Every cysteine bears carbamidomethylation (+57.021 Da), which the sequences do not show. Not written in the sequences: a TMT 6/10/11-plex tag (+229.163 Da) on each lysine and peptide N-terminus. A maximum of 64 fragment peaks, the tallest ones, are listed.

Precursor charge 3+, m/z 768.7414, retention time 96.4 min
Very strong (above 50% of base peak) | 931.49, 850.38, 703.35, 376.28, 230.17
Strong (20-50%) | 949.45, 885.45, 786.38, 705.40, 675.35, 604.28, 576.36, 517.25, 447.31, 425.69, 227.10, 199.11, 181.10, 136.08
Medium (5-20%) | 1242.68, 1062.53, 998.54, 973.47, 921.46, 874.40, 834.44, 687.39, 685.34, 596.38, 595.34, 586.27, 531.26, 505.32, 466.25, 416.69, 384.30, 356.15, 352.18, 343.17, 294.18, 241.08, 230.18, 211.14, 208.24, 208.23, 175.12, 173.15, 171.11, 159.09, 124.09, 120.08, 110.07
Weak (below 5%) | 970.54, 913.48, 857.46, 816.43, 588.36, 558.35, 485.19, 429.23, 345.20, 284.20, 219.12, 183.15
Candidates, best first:
  DGDSVM[+15.9949]VLPTIPEEEAK, near certain, 99%
Formula: C94[13C]8H168N20[15N]2O35S
Theoretical neutral mass: 2303.1972 Da
Error: +2.2 ppm
Share of listed intensity explained: 78%
Cleavages seen: 13 of 16
Source protein: Peroxiredoxin-6 (PRDX6, P30041)
Position in protein: 183-199
Residues whose order the peaks leave open: G2-D3, P9-I11
Peak labels: 703.35 is b5, 931.49 is y6, 850.38 is b6, 230.17 is intact tag, 376.28 is y1, 786.38 is b6-CH4SO, 604.28 is b4, 949.45 is b7, 181.10 is PT-H2O internal, 447.31 is y2, 199.11 is PT internal, 517.25 is b3, 885.45 is b7-CH4SO, 705.40 is y4, 675.35 is a5, 576.36 is y3, 227.10 is PE internal, 685.34 is b5-H2O, 1062.53 is b8, 834.44 is y5, 1242.68 is y9, 921.46 is a7, 171.11 is PT-CO internal, 998.54 is b8-CH4SO, 586.27 is b4-H2O, 356.15 is PEE internal, 466.25 is y6++, 687.39 is y4-H2O, 211.14 is LP internal, 345.20 is b1, 913.48 is y6-H2O, 183.15 is LP-CO internal, 558.35 is y3-H2O, 816.43 is y5-H2O, 485.19 is PEEE internal

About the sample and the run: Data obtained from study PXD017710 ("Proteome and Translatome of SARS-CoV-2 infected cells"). Sample origin: Homo sapiens. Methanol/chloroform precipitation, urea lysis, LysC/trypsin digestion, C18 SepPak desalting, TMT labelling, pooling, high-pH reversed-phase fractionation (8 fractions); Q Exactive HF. Conditions of this sample: run type: fraction series; material: cells; fraction: 2. Digestion of the proteins employed trypsin. Setup: Q Exactive HF, HCD.